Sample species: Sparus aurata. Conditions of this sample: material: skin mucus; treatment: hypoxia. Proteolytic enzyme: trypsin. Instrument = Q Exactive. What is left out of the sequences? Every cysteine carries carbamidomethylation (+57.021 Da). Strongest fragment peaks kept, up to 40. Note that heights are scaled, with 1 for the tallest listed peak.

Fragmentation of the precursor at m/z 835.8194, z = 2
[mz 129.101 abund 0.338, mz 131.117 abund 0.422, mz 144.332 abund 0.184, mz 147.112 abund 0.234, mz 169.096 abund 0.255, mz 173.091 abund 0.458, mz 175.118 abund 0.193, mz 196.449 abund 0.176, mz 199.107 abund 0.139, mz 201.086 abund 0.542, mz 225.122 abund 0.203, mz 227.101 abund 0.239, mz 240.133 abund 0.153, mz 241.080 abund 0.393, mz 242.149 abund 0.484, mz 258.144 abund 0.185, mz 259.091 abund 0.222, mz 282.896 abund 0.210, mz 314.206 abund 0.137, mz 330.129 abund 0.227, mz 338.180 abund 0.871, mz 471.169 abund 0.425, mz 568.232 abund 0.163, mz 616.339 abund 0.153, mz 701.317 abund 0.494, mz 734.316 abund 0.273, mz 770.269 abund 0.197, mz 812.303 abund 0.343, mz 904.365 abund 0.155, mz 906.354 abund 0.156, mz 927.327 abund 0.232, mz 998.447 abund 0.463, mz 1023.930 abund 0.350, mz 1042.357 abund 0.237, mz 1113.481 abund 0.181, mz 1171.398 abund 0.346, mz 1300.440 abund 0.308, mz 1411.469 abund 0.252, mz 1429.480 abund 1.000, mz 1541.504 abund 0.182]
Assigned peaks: 175.12 -> y1 | 338.18 -> y2 | 568.23 -> y4 | 812.30 -> y6 | 927.33 -> y7 | 1042.36 -> y8 | 1171.40 -> y9 | 1300.44 -> y10 | 1429.48 -> y11 | 242.15 -> b2 | 1411.47 -> y11-H2O | 770.27 -> y12-H2O++ | 225.12 -> b2-NH3
Candidates, best first:
#1 IQEEEDDEDDDYR (high, 99%)
Formula: C66H95N17O34
Backbone bonds with an ion: 9 of 12
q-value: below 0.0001
From protein: Regulation of nuclear pre-mRNA domain containing 1B (RPRD1B, A0A671TKP3)
Residues: 152-164
Species: Sparus aurata
Order taken from the database: I1-Q2, E8-D9